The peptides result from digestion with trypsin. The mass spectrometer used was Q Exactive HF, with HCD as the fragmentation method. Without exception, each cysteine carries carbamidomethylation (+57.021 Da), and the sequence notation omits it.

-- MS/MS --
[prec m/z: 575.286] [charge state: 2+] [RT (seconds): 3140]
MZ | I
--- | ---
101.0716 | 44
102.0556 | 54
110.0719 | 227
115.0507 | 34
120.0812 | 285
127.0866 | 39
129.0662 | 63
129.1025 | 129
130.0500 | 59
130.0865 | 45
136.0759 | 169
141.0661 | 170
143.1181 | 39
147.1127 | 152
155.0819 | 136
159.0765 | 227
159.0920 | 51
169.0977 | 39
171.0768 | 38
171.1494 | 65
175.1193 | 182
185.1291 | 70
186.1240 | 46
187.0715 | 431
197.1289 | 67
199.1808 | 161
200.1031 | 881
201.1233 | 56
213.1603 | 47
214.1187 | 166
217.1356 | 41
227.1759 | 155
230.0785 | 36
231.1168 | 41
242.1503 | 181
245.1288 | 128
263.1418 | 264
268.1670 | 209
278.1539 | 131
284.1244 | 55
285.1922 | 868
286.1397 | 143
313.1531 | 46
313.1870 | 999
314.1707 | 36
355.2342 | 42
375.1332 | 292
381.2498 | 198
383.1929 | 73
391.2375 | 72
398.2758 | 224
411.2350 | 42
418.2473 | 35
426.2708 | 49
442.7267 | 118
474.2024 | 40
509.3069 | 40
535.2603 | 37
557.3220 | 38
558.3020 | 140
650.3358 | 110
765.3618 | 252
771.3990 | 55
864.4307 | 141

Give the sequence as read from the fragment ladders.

The precursor is at m/z 575.286, its charge is 2+, and its neutral mass is 1148.557 Da.

With water plus a proton (19.018) as the starting point, the y ladder from the C-terminus reads:
y1 147.1127: +128.0949 = K
y2 278.1539: +131.0412 = M
y3 391.2375: +113.0836 = L/I
y5 650.3358: +259.0983 = a gap that fits C(+57.02) + V, or M + Q (order open)
y6 765.3618: +115.0260 = D
y7 864.4307: +99.0689 = V
Difference between MH+ and the last y ion: 285.13 = a gap that fits E + R, or V + W (order open)

b series from the N-terminal end, starting value H+ (1.007):
b? 187.0715: +186.0642 = a gap that fits W, or A + D, or E + G (order open)
b? 286.1397: +99.0682 = V

These singly charged ions give only part of the sequence: (186.0642 Da)VVD(259.0983 Da)LMK. Any L could be I.

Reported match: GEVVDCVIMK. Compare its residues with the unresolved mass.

GE weighs 186.064, for the gap of 186.0642.
C(cam)V weighs 259.099, for the gap of 259.0983.
Peptide mass: 1148.557 Da (calculated).

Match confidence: confident, 99%
Peak assignments:
187.07 b2+
765.36 y6+
159.08 a2+
147.11 y1+
286.14 b3+
864.43 y7+
278.15 y2+
129.10 y1-H2O+
650.34 y5+
391.24 y3+
102.06 imm. E
130.09 y1-NH3+